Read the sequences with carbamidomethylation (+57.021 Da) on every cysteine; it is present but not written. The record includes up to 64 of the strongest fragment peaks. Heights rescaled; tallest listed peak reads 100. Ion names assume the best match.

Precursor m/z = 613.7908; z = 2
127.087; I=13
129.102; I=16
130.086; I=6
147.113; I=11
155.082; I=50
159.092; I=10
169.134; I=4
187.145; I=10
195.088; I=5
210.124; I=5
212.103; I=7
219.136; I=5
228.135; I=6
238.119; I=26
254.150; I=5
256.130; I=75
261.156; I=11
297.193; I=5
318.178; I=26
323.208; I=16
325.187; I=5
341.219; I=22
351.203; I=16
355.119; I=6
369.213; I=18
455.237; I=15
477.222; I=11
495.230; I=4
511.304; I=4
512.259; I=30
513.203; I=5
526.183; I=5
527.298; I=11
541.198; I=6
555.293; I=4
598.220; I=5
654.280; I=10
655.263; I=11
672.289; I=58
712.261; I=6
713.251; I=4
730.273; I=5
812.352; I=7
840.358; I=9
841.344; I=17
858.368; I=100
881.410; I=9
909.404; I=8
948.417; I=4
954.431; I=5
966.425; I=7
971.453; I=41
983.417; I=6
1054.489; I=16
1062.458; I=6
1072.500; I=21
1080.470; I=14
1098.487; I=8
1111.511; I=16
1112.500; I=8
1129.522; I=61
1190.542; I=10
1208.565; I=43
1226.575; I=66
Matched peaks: 858.368 [y7]; 256.130 [b3]; 1226.575 [p]; 1129.522 [y10]; 672.289 [y6]; 155.082 [b2]; 971.453 [y8]; 512.259 [y5]; 238.119 [b3-H2O]; 318.178 [y3]; 341.219 [a4]; 1072.500 [y9]; 369.213 [b4]; 841.344 [y7-NH3]; 129.102 [y1-H2O]; 351.203 [b4-H2O]; 1054.489 [y9-H2O]; 1111.511 [y10-H2O]; 455.237 [y4]; 1080.470 [b10]; 127.087 [a2]; 655.263 [y6-NH3]; 527.298 [a5]; 147.113 [y1]; 261.156 [y2]; 159.092 [imm(W)]; 881.410 [a8]; 909.404 [b8]; 1112.500 [y10-NH3]; 966.425 [b9]; 228.135 [a3]; 355.119 [internal CGH]; 1062.458 [b10-H2O]; 130.086 [y1-NH3]; 541.198 [internal WCGH]; 954.431 [y8-NH3]; 195.088 [internal GH]; 555.293 [b5]; 948.417 [b9-H2O]; 495.230 [y5-NH3]
Shortlist: {"PGTLWCGHGNK": "99%"}
Monoisotopic mass: 1225.5662 Da
Precursor error: +0.7 ppm
Intensity explained: 81%
Bond coverage: 10 of 10
From protein: Phospholipase A2 (P00630)
Protein positions: 37-47
Order not shown by the fragments: none

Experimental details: Species of origin: Apis mellifera. The sample was digested using trypsin. Which instrument? Q Exactive HF-X.